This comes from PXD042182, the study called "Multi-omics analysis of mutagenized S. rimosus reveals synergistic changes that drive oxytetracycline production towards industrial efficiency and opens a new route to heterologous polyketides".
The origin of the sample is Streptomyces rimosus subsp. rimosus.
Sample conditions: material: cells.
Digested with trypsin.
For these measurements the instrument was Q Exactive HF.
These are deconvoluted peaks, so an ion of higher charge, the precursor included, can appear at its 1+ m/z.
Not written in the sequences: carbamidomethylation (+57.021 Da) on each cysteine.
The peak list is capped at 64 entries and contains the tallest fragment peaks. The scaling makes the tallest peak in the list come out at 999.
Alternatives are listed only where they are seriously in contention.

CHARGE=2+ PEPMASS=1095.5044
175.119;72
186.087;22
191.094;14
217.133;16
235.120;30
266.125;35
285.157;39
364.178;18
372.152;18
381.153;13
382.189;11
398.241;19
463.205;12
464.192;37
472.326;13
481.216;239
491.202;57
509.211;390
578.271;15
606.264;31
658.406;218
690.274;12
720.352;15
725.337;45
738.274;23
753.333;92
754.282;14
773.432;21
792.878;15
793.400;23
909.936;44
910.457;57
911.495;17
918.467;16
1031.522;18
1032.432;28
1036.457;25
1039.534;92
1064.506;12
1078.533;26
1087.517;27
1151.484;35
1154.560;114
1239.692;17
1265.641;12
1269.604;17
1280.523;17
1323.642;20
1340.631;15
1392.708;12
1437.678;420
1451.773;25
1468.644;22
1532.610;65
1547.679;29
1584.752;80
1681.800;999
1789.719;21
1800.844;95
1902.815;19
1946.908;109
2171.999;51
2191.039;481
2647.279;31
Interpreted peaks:
mz,ion
175.119,y_1
472.326,y_4
658.406,y_5
773.432,y_6
1039.534,y_8
1154.560,y_9
1340.631,y_11
1437.678,y_12
1584.752,y_13
792.878,y_13^2+
1681.800,y_14
909.936,y_15^2+
1946.908,y_17
372.152,b_5
509.211,b_6
606.264,b_7
753.333,b_8
1036.457,b_11
1151.484,b_12
1280.523,b_13
1532.610,b_15
1789.719,b_17
1902.815,b_18
1800.844,y_15-H2O
491.202,b_6-H2O
481.216,a_6
578.271,a_7
725.337,a_8
235.120,HP internal
266.125,GAH internal
381.153,DGAH internal
382.189,HPF internal
Possible identities:
- GADGAHPFPADDEHDWALIR (prob. 99%)
Molecular formula: C97H136N28O31
Monoisotopic mass: 2188.9926 Da
Precursor error: +0.7 ppm
Share of listed intensity explained: 75%
Protein's organism: Streptomyces rimosus
Order not fixed by the main ion series: G1-D3, G4-A5, A10-D11